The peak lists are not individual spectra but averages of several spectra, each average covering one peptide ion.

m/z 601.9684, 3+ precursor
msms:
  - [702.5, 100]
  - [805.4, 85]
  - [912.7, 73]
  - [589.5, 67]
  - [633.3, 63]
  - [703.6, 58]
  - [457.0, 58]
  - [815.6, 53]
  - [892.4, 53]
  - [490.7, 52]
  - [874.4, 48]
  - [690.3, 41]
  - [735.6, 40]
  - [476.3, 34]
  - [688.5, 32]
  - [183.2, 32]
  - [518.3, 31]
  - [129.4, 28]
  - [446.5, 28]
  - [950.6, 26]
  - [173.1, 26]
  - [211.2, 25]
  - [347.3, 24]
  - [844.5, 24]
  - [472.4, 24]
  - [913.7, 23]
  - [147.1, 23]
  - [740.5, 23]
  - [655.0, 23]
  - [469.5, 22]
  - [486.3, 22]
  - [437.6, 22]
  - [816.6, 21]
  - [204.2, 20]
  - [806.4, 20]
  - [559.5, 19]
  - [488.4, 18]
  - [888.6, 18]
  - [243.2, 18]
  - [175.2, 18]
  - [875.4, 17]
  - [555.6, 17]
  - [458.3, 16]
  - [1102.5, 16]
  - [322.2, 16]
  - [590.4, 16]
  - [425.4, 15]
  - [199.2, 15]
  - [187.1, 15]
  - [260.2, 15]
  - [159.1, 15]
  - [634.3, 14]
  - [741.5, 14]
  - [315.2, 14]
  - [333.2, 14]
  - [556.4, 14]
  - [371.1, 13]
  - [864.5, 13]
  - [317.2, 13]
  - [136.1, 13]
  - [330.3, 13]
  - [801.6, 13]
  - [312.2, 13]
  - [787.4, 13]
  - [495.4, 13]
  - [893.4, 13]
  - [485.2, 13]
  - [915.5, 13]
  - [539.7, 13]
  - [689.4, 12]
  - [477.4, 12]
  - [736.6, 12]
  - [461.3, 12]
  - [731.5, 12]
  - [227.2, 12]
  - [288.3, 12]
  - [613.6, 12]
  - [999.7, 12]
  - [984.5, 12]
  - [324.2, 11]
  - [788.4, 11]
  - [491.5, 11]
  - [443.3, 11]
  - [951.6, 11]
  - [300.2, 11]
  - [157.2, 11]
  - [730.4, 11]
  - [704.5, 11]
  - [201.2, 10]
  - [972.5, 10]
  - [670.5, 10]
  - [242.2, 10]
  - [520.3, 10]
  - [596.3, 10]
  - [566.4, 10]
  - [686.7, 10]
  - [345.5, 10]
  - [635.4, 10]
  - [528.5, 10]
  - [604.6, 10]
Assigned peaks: y1 +K at 147.1 | y3 +SI at 347.3 | y4 +E at 476.3 | y5 +L at 589.5 | y6 +L at 702.5 | y7 +L at 815.6 | y8 +P at 912.7 | y8²⁺ at 457.0 | y9 +S at 999.7 | b2 +C(cam)R at 317.2 | b4 +GS at 461.3 | b5 +G at 518.3 | b6 +N(deam) at 633.3 | b7 +G at 690.3 | b8 +D at 805.4 | b9 +S at 892.4 | b10²⁺ +P at 495.4 | b11 +L at 1102.5 | y3-NH3 at 330.3 | b2-NH3 at 300.2 | b4-H2O at 443.3 | b8-H2O at 787.4 | b9-H2O at 874.4 | precursor-H2O³⁺ at 596.3 | y4 13C at 477.4 | y5 13C at 590.4 | b6 13C at 634.3 | y6 13C at 703.6 | b8 13C at 806.4 | y7 13C at 816.6 | b9-H2O 13C at 875.4 | b9 13C at 893.4 | y8 13C at 913.7
Proposed peptide: C(cam)RGSGN(deam)GDSPLLLESIK (prob. 99%)
Chemical formula: C74H126N22O28S | Share of listed intensity explained: 49% | Bond coverage: 13 of 16

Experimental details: Origin (species): Zea mays. MS/MS fragmentation: HCD. Fragment tolerance: 0.5 m/z.